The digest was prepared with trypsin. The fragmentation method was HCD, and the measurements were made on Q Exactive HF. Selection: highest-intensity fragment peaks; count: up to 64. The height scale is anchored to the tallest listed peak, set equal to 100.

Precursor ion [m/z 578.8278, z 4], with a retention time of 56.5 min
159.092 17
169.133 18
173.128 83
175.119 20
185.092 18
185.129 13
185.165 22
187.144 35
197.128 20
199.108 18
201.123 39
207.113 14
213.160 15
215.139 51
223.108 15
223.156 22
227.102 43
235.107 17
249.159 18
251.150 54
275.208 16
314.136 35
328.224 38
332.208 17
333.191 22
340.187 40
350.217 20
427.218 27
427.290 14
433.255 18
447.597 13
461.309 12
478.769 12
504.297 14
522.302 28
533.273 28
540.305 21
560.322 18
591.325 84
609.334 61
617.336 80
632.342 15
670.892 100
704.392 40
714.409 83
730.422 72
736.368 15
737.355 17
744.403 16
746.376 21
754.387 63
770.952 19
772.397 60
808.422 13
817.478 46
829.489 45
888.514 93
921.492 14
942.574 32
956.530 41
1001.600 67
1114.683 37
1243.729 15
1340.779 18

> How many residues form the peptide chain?
It has 21 residues.

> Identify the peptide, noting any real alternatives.
HLVTASYISPELLALNESVKK (99%)

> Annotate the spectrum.
173.13 (internal VT-CO) | 185.09 (internal SP) | 185.13 (internal LA) | 185.17 (internal LV-CO) | 199.11 (internal PE-CO) | 201.12 (internal VT) | 213.16 (internal LV) | 223.16 (a2) | 227.10 (internal PE) | 251.15 (b2) | 275.21 (y2) | 314.14 (internal SPE) | 332.21 (b3-H2O) | 340.19 (internal PEL) | 350.22 (b3) | 427.22 (internal ISPE) | 433.26 (b4-H2O) | 447.60 (y12+++) | 461.31 (y4) | 504.30 (b5-H2O) | 522.30 (b5) | 591.33 (b6-H2O) | 609.33 (b6) | 670.89 (y12++) | 704.39 (y6) | 714.41 (y13++) | 744.40 (a7) | 754.39 (b7-H2O) | 770.95 (y14++) | 772.40 (b7) | 817.48 (y7) | 888.51 (y8) | 1001.60 (y9) | 1114.68 (y10) | 1243.73 (y11) | 1340.78 (y12)

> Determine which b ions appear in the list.
b2, b3, b5, b6 and b7.

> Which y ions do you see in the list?
y2, y4, y6, y7, y8, y9, y10, y11, y12, y13 and y14.

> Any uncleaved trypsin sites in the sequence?
Missed cleavages: 1; C-terminal to K20.

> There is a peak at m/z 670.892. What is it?
The m/z 670.892 peak is y12++, meaning the last 12 residues (PELLALNESVKK), charge 2+.